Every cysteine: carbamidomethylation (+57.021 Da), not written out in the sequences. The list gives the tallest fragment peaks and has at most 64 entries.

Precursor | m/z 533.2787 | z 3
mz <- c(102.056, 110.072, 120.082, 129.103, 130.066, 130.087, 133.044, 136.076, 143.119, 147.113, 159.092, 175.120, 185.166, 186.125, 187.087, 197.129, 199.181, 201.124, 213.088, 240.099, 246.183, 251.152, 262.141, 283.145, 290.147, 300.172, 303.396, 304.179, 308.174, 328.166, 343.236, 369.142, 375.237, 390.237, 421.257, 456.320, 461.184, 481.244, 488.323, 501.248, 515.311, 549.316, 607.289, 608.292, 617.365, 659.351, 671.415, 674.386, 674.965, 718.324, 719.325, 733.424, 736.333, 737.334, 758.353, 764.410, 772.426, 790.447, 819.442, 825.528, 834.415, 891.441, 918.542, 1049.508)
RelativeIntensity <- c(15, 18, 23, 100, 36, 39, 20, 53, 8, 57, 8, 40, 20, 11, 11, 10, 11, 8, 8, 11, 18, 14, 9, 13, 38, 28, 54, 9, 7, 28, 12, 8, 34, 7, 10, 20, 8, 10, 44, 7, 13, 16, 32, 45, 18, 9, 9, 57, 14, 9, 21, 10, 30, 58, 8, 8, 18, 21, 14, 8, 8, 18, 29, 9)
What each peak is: 175.120 [y1 +R]; 375.237 [y3 +SI]; 488.323 [y4 +I]; 617.365 [y5 +E]; 674.386 [y6 +G]; 834.415 [y7 +C]; 891.441 [y8 +G]; 1049.508 [y10 +TG]; 251.152 [b2 +LH]; 308.174 [b3 +G]; 421.257 [b4 +I]; 549.316 [b5 +Q]; 764.410 [b8 +TGG]; 102.056 [Imm-E]; 110.072 [Imm-H]; 133.044 [Imm-C(cam)]
Sequence: LHGIQTGGCGEISIR
Probability: 99%
Modified residues: only the fixed ones | Formula: C66H112N22O22S | Calculated mass: 1596.8042 Da | Explained intensity: 25% | Taxon: Drosophila melanogaster | Order not fixed by the main ion series: L1-H2, T6-G7, S13-I14

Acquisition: The origin of the sample is Drosophila melanogaster. The peptides result from digestion with trypsin. The fragments were produced by HCD.